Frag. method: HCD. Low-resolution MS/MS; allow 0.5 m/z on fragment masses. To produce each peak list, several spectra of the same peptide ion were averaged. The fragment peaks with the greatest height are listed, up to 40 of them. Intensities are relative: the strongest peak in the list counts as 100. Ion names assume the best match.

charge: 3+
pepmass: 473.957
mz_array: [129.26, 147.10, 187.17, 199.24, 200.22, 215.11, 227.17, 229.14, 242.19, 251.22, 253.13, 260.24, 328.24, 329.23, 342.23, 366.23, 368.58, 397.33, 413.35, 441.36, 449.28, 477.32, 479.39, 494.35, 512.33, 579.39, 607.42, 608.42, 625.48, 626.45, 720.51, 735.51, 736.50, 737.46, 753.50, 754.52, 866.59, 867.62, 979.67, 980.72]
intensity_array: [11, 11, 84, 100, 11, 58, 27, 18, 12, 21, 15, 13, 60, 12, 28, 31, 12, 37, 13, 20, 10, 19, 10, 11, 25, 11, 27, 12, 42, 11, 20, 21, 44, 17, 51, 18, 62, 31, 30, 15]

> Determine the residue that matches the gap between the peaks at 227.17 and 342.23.
The spacing comes out at 115.06. That corresponds to aspartate (D), residue mass 115.03.

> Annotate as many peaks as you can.
ion	m/z
y1-H2O	129.26
y1	147.10
a2	199.24
b2	227.17
y2-H2O	242.19
y2	260.24
b3	342.23
y3	397.33
a4	413.35
b4	441.36
y4-H2O	494.35
y4	512.33
y5-H2O	607.42
y5	625.48
y5+i	626.45
y6-H2O	735.51
y6	753.50
y6+i	754.52
y7	866.59
y7+i	867.62
y8	979.67
y8+i	980.72

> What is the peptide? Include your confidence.
LLDVLLQLDHLK
Posterior probability: 0.99

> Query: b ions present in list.
b2, b3 and b4.

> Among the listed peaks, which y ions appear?
y1, y2, y3, y4, y5, y6, y7 and y8.

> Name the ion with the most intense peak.
The m/z 199.24 peak is a2, meaning the first 2 residues (LL), charge 1+, minus CO.

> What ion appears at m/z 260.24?
The ion observed at m/z 260.24 is y2. It represents the last 2 residues (LK), charge 1+.